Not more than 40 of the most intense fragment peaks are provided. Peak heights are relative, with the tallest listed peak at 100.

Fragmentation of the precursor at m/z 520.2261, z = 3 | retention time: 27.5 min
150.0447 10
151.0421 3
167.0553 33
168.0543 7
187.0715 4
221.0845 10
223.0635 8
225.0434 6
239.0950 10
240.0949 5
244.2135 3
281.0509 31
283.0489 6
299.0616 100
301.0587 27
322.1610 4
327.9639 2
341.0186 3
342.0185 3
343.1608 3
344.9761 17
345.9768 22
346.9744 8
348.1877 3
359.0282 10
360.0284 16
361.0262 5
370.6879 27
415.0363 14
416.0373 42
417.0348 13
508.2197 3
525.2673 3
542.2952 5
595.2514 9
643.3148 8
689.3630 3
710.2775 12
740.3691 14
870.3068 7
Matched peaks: y3 at 348.1877, y4 at 508.2197, b5-NH3 at 525.2673, b5 at 542.2952, y5 at 595.2514, b6 at 689.3630, y6 at 710.2775, y7 at 870.3068
What it could be:
1. AKVNEFC(+57.02)DSC(+57.02)NSK, probability 0.90
Mods: carbamidomethylation on C7 and carbamidomethylation on C10
Calculated monoisotopic mass: 1557.6552 Da
Matched intensity: 9%
Stretches of unproven order: A1-E5, N11-K13

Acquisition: The sample derives from Entamoeba histolytica HM-1:IMSS. Sample conditions: strain: HM-1:IMSS; material: trophozoites; genotype: HA-EhRacM overexpression; treatment: DSP crosslinking; medium: BIS medium; extract: anti-HA co-immunoprecipitation eluate. Digestion of the proteins employed trypsin. Acquisition was done on Orbitrap Fusion Lumos.